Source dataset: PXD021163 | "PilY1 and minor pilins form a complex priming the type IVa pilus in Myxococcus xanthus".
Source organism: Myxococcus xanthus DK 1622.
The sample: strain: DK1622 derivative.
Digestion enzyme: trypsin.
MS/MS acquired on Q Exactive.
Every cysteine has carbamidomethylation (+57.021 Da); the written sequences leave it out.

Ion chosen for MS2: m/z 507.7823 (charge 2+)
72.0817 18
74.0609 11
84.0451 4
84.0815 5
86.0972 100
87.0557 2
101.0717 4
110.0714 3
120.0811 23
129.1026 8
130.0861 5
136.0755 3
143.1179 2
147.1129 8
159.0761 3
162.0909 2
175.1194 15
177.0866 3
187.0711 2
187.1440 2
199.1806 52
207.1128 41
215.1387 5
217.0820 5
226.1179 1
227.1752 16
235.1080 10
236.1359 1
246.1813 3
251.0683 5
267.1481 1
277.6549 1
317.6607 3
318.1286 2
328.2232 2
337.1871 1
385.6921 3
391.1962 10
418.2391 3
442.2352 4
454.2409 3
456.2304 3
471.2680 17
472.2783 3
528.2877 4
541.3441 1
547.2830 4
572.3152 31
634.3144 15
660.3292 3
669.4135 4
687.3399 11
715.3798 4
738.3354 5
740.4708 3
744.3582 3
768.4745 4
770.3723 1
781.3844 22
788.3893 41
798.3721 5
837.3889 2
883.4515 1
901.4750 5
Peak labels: 86.0972 imm L/I | 199.1806 a2 | 788.3893 y7 | 572.3152 y5 | 471.2680 y4 | 227.1752 b2 | 175.1194 y1 | 74.0609 imm T | 687.3399 y6 | 901.4750 y8 | 217.0820 internal TD | 215.1387 internal LT | 84.0451 imm Q-NH3 | 442.2352 y8-H2O++ | 101.0717 imm Q | 385.6921 y7-H2O++ | 454.2409 y4-NH3 | 318.1286 internal TDT | 187.1440 internal LT-CO | 328.2232 b3 | 770.3723 y7-H2O | 236.1359 y4++ | 226.1179 internal PQ | 277.6549 y5-H2O++
What it could be:
  LLTDTPQAR	very strong, 99%
Chemical formula: C43H75N13O15 | Precursor mass error: -0.5 ppm | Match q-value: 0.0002 | Organism: Myxococcus xanthus | Stretches of unproven order: P6-A8
Likely co-fragmented peptide: SFFSEKDR, 2+, precursor 508.25. Ions: 235.1080 b2 | 418.2391 y3 | 547.2830 y4 | 634.3144 y5 | 781.3844 y6